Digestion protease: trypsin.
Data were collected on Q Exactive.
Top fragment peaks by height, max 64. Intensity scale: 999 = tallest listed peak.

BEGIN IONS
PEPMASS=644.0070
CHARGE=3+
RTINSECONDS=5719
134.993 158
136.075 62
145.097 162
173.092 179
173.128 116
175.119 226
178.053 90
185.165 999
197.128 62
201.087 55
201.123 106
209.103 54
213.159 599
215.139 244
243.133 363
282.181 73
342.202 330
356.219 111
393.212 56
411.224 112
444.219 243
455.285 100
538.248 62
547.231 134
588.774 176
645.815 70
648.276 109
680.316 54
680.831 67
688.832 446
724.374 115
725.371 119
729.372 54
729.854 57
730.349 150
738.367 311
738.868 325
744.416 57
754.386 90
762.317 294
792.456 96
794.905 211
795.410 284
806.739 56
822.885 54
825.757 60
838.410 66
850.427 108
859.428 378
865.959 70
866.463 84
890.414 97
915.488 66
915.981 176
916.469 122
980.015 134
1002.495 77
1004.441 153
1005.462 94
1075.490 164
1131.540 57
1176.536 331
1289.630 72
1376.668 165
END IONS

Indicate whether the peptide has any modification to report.
No modifications to list.

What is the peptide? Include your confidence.
VLELVSITANKNTCPGDR, high

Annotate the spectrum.
- int. TA-CO, 145.097
- int. TA, 173.092
- int. SI-CO, 173.128
- y1, 175.119
- a2, 185.165
- int. IT-H2O, 197.128
- int. SI, 201.123
- b2, 213.159
- int. IT, 215.139
- int. LE, 243.133
- b3, 342.202
- int. LEL, 356.219
- y4, 444.219
- b4, 455.285
- y10^2, 538.248
- y5, 547.231
- y11^2, 588.774
- y6, 648.276
- y13-NH3^2, 680.316
- y13^2, 688.832
- y14-NH3^2, 729.854
- y14^2, 738.367
- y14^2 M+1, 738.868
- y7, 762.317
- y15^2, 794.905
- y15^2 M+1, 795.410
- y16-H2O^2, 850.427
- y16^2, 859.428
- y8, 890.414
- y17^2, 915.981
- y10, 1075.490
- y11, 1176.536
- y12, 1289.630
- y13, 1376.668

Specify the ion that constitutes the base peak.
The signal at m/z 185.165 is annotated a2: the first 2 residues (VL), charge 1+, minus CO.

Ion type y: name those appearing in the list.
y1, y4, y5, y6, y7, y8, y10, y11, y12, y13, y14, y15, y16 and y17.

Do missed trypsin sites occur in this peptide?
1, C-terminal to K11.